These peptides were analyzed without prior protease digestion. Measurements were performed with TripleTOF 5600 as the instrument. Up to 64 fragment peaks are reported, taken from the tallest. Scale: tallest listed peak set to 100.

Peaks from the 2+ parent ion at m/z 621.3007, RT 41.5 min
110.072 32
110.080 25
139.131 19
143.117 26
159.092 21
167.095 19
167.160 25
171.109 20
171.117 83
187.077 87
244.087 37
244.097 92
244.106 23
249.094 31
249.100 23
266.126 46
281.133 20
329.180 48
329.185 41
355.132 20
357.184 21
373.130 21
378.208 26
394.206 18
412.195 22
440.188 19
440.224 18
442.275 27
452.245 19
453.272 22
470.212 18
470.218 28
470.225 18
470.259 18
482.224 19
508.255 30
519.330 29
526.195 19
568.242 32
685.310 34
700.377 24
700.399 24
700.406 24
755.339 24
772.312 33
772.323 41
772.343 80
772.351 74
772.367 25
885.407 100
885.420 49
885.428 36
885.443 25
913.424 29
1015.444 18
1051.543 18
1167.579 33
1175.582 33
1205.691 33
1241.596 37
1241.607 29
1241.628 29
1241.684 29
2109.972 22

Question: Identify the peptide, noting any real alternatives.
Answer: GEGLLSSQHQW
How sure: 99%

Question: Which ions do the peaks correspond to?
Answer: 244.097 [b3], 772.343 [y6], 885.420 [y7], 329.185 [a4], 1241.596 [precursor], 685.310 [y5], 110.072 [Imm-H], 357.184 [b4], 159.092 [Imm-W], 452.245 [b5-H2O], 470.212 [y3], 470.259 [b5]

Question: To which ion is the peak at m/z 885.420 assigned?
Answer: That's y7 at m/z 885.420, in other words the last 7 residues (LSSQHQW), charge 1+.